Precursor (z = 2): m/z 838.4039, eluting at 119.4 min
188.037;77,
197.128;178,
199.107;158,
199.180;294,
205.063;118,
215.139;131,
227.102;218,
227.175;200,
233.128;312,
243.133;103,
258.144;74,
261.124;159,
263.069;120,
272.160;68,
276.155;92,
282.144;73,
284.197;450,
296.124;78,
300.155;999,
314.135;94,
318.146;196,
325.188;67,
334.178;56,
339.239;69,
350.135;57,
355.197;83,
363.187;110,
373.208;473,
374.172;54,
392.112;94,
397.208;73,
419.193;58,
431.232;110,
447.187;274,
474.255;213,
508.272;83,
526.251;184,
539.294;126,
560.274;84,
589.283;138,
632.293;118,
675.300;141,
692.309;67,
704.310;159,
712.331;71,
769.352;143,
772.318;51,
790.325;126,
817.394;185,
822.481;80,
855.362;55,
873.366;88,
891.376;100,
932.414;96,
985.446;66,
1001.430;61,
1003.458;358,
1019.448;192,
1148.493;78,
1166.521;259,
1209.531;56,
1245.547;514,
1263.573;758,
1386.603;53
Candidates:
  GIEIPYGELDDTPEK [confident, 99%]
Formula: C74H114N16O28
Explained intensity: 58%
Bonds covered: 10 of 14
From protein: Hydrolase, haloacid dehalogenase-like family (CT1315, Q8KCU5)
Residues the ladder does not order: G1-E3, G7-E8, E14-K15
Fragment annotation: b3 300.16, y11 1263.57, y3 373.21, y9 1003.46, internal PY-CO 233.13, internal PYGE 447.19, y10 1166.52, internal PE 227.10, y4 474.26, internal PYG 318.15, y7 817.39, internal PY 261.12, y6 704.31, internal TP 199.11, internal PYGELD 675.30, y5 589.28, internal IE-CO 215.14, y11^2 632.29, internal IE 243.13, internal DTP 314.14, y2 276.16, internal PYGEL 560.27, y3-H2O 355.20, internal DTP-H2O 296.12, y2-H2O 258.14, b3-H2O 282.14, a3 272.16, y9-H2O 985.45, internal YGE 350.14
Further peaks fit a co-eluting peptide: LLGM[Oxidation]PESYGWYSEK, 2+, precursor 838.39. Ions: b2 227.18, b3 284.20, y3 363.19, b4 431.23, y4 526.25, y5 712.33, y6 769.35, y7 932.41, y8 1019.45, y9 1148.49, y10 1245.55

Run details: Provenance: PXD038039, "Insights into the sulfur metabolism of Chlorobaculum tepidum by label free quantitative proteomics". organism=Chlorobaculum tepidum TLS. The sample: material: whole cell lysate; time: 20 hours post incubation. Proteins were proteolysed with trypsin. MS/MS fragmentation: HCD.